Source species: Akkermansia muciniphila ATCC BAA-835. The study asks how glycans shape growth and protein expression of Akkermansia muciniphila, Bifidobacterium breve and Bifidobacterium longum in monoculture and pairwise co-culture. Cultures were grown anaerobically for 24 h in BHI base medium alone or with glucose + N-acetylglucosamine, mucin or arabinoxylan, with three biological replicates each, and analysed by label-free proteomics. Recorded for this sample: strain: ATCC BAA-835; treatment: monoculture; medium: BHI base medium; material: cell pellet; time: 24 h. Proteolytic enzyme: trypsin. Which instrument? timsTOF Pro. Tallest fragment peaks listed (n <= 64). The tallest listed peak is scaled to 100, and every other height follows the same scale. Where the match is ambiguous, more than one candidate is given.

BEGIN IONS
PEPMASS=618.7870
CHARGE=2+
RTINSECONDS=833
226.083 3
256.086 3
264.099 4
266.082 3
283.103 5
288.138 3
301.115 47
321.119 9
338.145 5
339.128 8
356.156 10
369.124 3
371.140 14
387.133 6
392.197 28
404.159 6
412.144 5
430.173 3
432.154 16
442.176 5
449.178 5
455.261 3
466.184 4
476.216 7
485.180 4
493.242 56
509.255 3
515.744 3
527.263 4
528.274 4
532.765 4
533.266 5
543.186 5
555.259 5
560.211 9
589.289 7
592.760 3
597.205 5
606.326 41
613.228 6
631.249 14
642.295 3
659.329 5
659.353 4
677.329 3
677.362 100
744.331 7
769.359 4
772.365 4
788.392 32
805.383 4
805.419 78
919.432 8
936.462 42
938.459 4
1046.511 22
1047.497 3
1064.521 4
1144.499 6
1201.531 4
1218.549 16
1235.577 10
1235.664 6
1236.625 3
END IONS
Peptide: GDQMQALTNMK
Probability correct: 0.99
Mods: none | Elemental formula: C49H85N15O18S2 | Error: -3.6 ppm | Matched intensity: 72% | Cleavages seen: 7 of 10 | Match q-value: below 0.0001 | Organism: Akkermansia muciniphila | Observed mass: 1235.559 Da | Residues whose order the peaks leave open: G1-D2, N9-K11
Peak annotations: {"y6": 677.362, "y7": 805.419, "y4": 493.242, "b3": 301.115, "y8": 936.462, "y5": 606.326, "y7-NH3": 788.392, "y3": 392.197, "y9-H2O": 1046.511, "b4": 432.154, "b6": 631.249, "b5": 560.211, "y8-NH3": 919.432, "y4-NH3": 476.216, "b7": 744.331, "a4": 404.159, "b3-H2O": 283.103, "b5-NH3": 543.186, "y9++ 13C": 533.266, "y6-H2O": 659.353, "y9++": 532.765, "y9": 1064.521, "y9-NH3": 1047.497}